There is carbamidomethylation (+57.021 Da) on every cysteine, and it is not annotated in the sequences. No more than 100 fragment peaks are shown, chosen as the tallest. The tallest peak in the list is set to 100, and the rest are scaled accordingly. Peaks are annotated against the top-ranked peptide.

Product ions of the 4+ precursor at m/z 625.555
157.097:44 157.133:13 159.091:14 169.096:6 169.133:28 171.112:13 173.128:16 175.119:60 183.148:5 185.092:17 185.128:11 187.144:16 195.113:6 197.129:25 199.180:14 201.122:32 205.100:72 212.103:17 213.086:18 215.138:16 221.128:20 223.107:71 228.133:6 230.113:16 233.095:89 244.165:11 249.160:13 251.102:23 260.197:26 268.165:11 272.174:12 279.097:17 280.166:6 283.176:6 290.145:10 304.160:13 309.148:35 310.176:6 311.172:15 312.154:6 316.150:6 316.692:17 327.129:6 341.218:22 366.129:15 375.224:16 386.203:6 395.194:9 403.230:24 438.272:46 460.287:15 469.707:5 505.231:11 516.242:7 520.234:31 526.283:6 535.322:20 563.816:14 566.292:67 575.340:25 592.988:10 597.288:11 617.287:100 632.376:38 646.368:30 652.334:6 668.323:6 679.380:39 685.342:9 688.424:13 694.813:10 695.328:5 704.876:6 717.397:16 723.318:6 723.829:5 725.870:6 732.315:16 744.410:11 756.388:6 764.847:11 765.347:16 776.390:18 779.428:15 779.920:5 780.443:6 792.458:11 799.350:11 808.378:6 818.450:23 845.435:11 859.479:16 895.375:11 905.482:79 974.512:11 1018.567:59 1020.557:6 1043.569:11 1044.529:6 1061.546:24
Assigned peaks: 175.119 y1; 304.160 y2; 520.234 y4; 617.287 y5; 309.148 y5^2; 732.315 y6; 895.375 y7; 251.102 b2; 366.129 b3; 233.095 b2-18; 223.107 a2; 268.165 int GPL; 312.154 int DPV; 526.283 int PVTID
First choice: SYDPVTIDVHPGPLLYDPSEER - 90%
Elemental formula: C112H167N27O38
Monoisotopic mass: 2498.1965 Da
Share of listed intensity explained: 25%
Backbone bonds with an ion: 8 of 21
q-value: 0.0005
From protein: BNR/Asp-box repeat domain protein (SPO2210, Q5LRB9)
Position in protein: 22-43
Further peaks fit a co-eluting peptide: VADNITAMSDGNLTVDLK/3 at m/z 626.31, with 171.112 b2; 260.197 y2; 375.224 y3; 575.340 y5; 688.424 y6; 974.512 y9; 1061.546 y10

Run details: Species in the dataset: Alteromonas macleodii and Ruegeria pomeroyi DSS-3. Recorded for this sample: strain: DSS-3; material: cells; medium: acetate. Enzyme: trypsin. Measured on Orbitrap Fusion.